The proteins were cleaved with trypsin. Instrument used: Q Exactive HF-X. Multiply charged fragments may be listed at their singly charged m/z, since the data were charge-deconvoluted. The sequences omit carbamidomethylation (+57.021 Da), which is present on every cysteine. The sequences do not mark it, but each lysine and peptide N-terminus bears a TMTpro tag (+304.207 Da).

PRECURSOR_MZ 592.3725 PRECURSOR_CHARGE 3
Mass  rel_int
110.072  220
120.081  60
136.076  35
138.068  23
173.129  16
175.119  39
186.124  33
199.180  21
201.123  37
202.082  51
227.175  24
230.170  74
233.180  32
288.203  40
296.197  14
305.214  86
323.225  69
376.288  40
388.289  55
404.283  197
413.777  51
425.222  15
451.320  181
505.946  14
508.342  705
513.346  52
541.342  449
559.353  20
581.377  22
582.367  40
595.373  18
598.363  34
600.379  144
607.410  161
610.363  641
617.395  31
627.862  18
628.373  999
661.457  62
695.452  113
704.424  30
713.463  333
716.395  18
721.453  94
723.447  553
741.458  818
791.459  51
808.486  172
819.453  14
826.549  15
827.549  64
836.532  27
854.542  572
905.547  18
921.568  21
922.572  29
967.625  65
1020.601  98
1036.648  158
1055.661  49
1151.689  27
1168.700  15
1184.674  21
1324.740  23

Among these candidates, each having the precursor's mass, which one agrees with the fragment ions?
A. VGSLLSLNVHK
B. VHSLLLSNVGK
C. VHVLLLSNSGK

Best fit: B

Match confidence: secure
Identified fragments:
628.37  b3
741.46  b4
508.34  y2
610.36  b3-H2O
854.54  b5
723.45  b4-H2O
541.34  b2
713.46  a4
110.07  imm. H
404.28  b1
451.32  y1
808.49  y5
607.41  y3
1036.65  b7-H2O
600.38  a3
721.45  y4
305.21  intact tag
967.63  b6
513.35  a2
791.46  y5-NH3
202.08  int(SN)
376.29  a1
201.12  int(SL)
704.42  y4-NH3
836.53  b5-H2O
227.18  int(LL)
921.57  y6
199.18  int(LL-CO)
173.13  int(SL-CO)
1168.70  b8
826.55  a5